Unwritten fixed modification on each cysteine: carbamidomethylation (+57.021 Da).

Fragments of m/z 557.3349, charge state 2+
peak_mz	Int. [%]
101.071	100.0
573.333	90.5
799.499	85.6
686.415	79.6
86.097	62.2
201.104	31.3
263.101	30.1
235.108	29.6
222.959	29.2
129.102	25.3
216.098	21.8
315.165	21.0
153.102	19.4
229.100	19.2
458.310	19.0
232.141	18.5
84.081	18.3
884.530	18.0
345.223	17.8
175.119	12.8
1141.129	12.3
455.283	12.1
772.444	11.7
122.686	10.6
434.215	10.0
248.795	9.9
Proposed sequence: VSQLLDILGR
Probability correct: 99%
Other contenders: n/a
Modifications: none | Chemical formula: C49H88N14O15 | Error: -0.1 ppm | Bond coverage: 7 of 9 | Protein match: Putative CRISPR-associated protein Cas7 (cas7-2, A0A060HTS9) | Location: 216-225 | Measured neutral mass: 1112.655 Da | Residues the ladder does not order: V1-Q3
Assignments: {"175.119": "y1", "232.141": "y2", "345.223": "y3", "458.310": "y4", "573.333": "y5", "686.415": "y6", "799.499": "y7", "315.165": "b3", "455.283": "y8-H2O 2+", "216.098": "internal SQ", "86.097": "immonium L/I", "101.071": "immonium Q"}

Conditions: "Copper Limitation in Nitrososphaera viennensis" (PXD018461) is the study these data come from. The biological source of the sample is Nitrososphaera viennensis EN76. The sample: strain: EN76; material: cells; treatment: copper limitation (TETA chelator); time: 13 days; extract: TRIzol protein extract. Enzyme used for proteolysis: trypsin. What were the spectra measured on? Q Exactive Plus. Fragment m/z values are singly charged equivalents where a charge could be assigned, and as recorded otherwise.